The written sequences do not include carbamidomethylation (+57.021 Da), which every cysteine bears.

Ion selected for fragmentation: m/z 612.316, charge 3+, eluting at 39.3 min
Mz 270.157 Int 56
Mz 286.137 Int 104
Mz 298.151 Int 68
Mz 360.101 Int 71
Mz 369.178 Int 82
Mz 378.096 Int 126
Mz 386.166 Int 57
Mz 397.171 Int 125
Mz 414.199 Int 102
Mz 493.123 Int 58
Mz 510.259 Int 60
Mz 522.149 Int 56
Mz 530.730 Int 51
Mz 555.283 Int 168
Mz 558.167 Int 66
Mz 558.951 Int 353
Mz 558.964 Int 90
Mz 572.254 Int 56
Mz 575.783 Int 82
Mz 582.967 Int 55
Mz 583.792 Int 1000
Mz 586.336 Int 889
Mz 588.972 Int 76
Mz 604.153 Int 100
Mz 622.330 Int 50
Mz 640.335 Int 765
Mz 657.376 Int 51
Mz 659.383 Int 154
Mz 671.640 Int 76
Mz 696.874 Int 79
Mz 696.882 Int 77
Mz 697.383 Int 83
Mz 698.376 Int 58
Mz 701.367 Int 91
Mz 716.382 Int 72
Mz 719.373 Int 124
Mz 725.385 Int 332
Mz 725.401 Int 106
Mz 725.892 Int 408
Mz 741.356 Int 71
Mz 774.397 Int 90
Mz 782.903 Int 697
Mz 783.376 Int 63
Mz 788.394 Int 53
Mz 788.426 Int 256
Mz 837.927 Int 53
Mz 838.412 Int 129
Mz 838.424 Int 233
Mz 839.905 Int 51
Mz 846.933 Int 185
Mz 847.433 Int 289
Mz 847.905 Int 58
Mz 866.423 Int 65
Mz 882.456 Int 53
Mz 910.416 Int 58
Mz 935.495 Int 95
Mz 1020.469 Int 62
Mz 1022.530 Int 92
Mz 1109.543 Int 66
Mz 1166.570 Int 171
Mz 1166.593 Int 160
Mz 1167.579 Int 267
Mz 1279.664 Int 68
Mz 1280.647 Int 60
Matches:
1. AAQDGLIGSSFEQDRLK (confidence 99%)
Modifications: none | Elemental formula: C78H127N23O28 | Calculated mass: 1833.9221 Da | Matched intensity: 54% | Source protein: Chromosome partition protein Smc (NEF87_002809, A0ABY6HSN6) | Position in protein: 102-118 | Measured neutral mass: 1833.926 Da
Peaks accounted for: 659.383 -> y5, 788.426 -> y6, 935.495 -> y7, 1022.530 -> y8, 555.283 -> y9 2+, 1166.570 -> y10, 583.792 -> y10 2+, 1279.664 -> y11, 640.335 -> y11 2+, 696.874 -> y12 2+, 725.385 -> y13 2+, 782.903 -> y14 2+, 846.933 -> y15 2+, 882.456 -> y16 2+, 386.166 -> b4, 716.382 -> y13-H2O 2+, 774.397 -> y14-NH3 2+, 837.927 -> y15-H2O 2+, 838.412 -> y15-NH3 2+, 414.199 -> int. QDGL, 725.892 -> y13 2+ iso1, 847.433 -> y15 2+ iso1

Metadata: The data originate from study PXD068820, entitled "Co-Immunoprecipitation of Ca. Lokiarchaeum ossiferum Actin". Sample source (organism): Candidatus Lokiarchaeum ossiferum. Sample details: material: formaldehyde-crosslinked cell lysate; treatment: anti-Lokiactin antibody pull-down; extract: immunoprecipitation, on-bead digest. enzyme=trypsin. MS/MS acquired on timsTOF HT.